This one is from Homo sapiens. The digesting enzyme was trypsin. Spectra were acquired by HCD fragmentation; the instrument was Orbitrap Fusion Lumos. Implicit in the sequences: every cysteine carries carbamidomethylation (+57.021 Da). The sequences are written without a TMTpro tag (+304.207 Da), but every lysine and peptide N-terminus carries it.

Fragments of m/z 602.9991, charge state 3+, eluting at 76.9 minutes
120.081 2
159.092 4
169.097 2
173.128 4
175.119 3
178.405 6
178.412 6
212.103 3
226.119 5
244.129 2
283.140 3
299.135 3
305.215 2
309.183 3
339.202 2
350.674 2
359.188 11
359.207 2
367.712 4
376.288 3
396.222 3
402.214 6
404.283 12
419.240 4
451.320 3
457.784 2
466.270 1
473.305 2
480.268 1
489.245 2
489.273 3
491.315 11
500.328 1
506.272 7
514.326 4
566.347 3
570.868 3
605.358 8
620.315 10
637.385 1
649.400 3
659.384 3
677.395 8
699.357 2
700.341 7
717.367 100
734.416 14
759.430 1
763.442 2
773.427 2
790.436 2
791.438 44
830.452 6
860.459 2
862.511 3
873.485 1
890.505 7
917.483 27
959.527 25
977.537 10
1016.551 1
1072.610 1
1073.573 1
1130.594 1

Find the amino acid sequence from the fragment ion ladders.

A precursor at m/z 602.9991 with charge 3+ means a neutral mass of 1805.975 Da.

y ladder, starting at 19.018 for water plus a proton, read from the C-terminus:
y1 175.119: +156.101 = R
y3 419.240: +244.121 = possibly F + P, or L/I + M
y4 506.272: +87.032 = S
y5 620.315: +114.043 = N
y6 717.367: +97.052 = P
y7 830.452: +113.085 = L/I
y8 917.483: +87.031 = S
y9 1016.551: +99.068 = V
y10 1073.573: +57.022 = G
y11 1130.594: +57.021 = G
From the last y ion to the whole peptide (MH+): 676.39 = a stretch that the mass alone does not identify

The b ions, taken from the N-terminus, build up from a proton (1.007):
b1 404.283: +403.276 = V with the terminal +304.21
b2 491.315: +87.032 = S
b3 677.395: +186.080 = W
b4 734.416: +57.021 = G
b5 791.438: +57.022 = G
b6 890.505: +99.067 = V
b7 977.537: +87.032 = S

That gives VSWGGVSLPNS<244.121>R; these steps do not settle the rest. L stands for leucine or isoleucine, which have the same mass.

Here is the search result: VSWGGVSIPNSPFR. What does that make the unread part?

244.121: PF, 244.121 by calculation
Calculated mass 1805.975 Da; observed 1805.975 Da.

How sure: almost certain
Peak annotations:
| m/z | ion |
|---|---|
| 120.081 | immonium F |
| 159.092 | immonium W |
| 175.119 | y1 |
| 212.103 | int(PN) |
| 226.119 | int(GVS-H2O) |
| 244.129 | int(GVS) |
| 299.135 | int(PNS) |
| 305.215 | intact tag |
| 350.674 | y6-NH3++ |
| 359.188 | y6++ |
| 376.288 | a1 |
| 402.214 | y3-NH3 |
| 404.283 | b1 |
| 419.240 | y3 |
| 473.305 | b2-H2O |
| 489.245 | y4-NH3 |
| 491.315 | b2 |
| 506.272 | y4 |
| 620.315 | y5 |
| 649.400 | a3 |
| 659.384 | b3-H2O |
| 677.395 | b3 |
| 699.357 | y6-H2O |
| 700.341 | y6-NH3 |
| 717.367 | y6 |
| 734.416 | b4 |
| 763.442 | a5 |
| 773.427 | b5-H2O |
| 791.438 | b5 |
| 830.452 | y7 |
| 862.511 | a6 |
| 890.505 | b6 |
| 917.483 | y8 |
| 959.527 | b7-H2O |
| 977.537 | b7 |
| 1016.551 | y9 |
| 1072.610 | b8-H2O |
| 1073.573 | y10 |
| 1130.594 | y11 |